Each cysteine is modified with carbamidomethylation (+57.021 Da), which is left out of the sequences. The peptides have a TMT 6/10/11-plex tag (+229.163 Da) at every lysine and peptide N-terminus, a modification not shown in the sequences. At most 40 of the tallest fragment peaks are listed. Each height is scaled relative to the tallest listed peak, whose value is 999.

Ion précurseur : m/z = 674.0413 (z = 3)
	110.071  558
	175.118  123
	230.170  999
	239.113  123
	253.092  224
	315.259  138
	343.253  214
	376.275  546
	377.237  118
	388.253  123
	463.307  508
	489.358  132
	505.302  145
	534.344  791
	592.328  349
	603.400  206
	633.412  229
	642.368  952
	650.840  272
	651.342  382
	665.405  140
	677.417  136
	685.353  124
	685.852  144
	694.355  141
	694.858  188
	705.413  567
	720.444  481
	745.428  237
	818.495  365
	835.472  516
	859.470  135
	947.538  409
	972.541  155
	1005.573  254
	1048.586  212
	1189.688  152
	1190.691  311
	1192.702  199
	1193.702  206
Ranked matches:
1) FQSLLETHDSVASK (99%)
PTMs: only the fixed ones; Chemical formula: C84[13C]8H148N20[15N]2O28; Calculated mass: 2019.1043 Da; Precursor error: -1.1 ppm; Neutral mass: 2019.102 Da; Cleavage: one end was not made by the enzyme
Identified fragments:
imm. H: 110.071
intact tag: 230.170
internal-TH: 239.113
internal-HD: 253.092
y1: 376.275
b1: 377.237
y2: 463.307
b2: 505.302
y3: 534.344
b3: 592.328
y4: 633.412
b9 2+: 650.840
b9 2+ isotope: 651.342
a4: 677.417
b10-H2O 2+: 685.353
b10-H2O 2+ isotope: 685.852
b10 2+: 694.355
b10 2+ isotope: 694.858
b4: 705.413
y5: 720.444
b5: 818.495
y6: 835.472
b6: 947.538
b7: 1048.586

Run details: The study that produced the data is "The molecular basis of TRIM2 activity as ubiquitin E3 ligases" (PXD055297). The study's record names Homo sapiens and Mus musculus. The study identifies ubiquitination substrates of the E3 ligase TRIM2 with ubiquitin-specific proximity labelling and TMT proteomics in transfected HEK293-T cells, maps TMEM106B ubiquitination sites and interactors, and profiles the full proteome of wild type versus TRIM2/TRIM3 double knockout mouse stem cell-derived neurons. Conditions of this sample: method: TMT isobaric labelling, high pH reversed-phase fractionation, nanoLC-MS/MS DDA; fraction: fraction 3. Proteolysis was carried out with trypsin. Fragmentation | HCD.